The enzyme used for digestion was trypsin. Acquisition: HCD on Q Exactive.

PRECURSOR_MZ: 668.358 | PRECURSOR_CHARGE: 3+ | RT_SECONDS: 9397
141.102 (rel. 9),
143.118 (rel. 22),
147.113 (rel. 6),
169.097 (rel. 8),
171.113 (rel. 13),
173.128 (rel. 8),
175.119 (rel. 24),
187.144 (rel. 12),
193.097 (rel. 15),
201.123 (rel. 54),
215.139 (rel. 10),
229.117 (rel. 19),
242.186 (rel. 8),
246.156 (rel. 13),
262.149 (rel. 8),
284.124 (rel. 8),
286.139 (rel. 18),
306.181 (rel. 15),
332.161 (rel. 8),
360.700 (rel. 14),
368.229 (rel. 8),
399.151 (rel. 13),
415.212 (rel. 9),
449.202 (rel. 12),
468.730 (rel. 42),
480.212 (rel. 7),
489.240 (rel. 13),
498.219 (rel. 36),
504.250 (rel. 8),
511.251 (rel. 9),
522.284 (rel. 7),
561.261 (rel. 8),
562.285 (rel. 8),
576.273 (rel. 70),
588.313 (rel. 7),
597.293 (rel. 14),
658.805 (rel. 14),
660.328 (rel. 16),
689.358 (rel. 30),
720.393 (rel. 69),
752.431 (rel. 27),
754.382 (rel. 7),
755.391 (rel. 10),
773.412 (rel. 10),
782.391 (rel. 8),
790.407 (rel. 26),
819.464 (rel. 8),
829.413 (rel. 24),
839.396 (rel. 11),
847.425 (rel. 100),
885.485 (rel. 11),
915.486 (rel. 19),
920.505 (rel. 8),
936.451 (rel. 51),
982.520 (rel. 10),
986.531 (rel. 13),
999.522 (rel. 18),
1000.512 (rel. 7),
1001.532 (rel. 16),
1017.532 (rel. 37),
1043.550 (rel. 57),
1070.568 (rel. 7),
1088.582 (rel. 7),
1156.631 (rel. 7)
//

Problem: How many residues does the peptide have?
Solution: Its length is 19 residues.

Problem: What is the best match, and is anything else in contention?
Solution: KLPADLNYAGIGTLSNEAR 99%

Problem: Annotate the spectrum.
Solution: y_1 at 175.119; y_2 at 246.156; y_4 at 489.240; y_5 at 576.273; y_6 at 689.358; y_7 at 790.407; y_8 at 847.425; y_10 at 1017.532; b_2 at 242.186; b_7 at 752.431; b_8 at 915.486; b_9 at 986.531; b_10 at 1043.550; b_10²⁺ at 522.284; b_11 at 1156.631; y_8-H2O at 829.413; y_8-H2O²⁺ at 415.212; y_10-H2O at 999.522; y_10-NH3 at 1000.512; y_11-H2O at 1070.568; PA-CO internal at 141.102; GI-CO internal at 143.118; PA internal at 169.097; GI internal at 171.113; LS-CO internal at 173.128; TL-CO internal at 187.144; LS internal at 201.123; TL internal at 215.139; PAD internal at 284.124; PADLN internal at 511.251
Likely also present: DLGIEQVKPETPTQDTTVPAYLEK/4 at m/z 668.85, with y_1 at 147.113; b_2 at 229.117; b_3 at 286.139; y_6 at 720.393; b_7 at 755.391; y_7 at 819.464; y_8 at 920.505